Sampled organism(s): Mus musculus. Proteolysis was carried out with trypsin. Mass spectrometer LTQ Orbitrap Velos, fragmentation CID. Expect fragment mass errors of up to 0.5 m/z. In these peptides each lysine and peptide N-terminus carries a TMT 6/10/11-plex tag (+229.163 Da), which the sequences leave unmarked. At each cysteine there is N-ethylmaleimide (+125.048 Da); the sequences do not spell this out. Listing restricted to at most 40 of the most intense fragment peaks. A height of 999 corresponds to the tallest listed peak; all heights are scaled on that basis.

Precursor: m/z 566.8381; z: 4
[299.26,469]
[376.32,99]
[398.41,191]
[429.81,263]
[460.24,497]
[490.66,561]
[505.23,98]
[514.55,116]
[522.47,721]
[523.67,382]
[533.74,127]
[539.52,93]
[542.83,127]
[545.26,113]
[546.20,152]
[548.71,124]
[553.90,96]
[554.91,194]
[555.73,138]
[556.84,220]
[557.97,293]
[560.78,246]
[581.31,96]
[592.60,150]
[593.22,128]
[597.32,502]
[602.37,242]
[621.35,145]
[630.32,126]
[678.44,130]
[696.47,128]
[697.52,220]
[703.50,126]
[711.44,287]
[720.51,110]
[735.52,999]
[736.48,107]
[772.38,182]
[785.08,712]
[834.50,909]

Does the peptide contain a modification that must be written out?
No modification to report.

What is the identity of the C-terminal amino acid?
Arginine (R).

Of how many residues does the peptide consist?
It has 16 residues.

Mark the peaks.
299.26  y5++
398.41  y7++
429.81  b3++
460.24  y4
490.66  b9+++
597.32  y5
696.47  y6
735.52  b9++
785.08  b10++
834.50  b11++

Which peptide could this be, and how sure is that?
RKDVVQLGDVVHGVER
Match confidence: confident, 99%

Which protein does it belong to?
NAD-dependent protein deacetylase sirtuin-3 (Sirt3, Q8R104), residues 292 to 307.

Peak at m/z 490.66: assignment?
You are looking at b9+++ at m/z 490.66, which corresponds to the first 9 residues (RKDVVQLGD), charge 3+.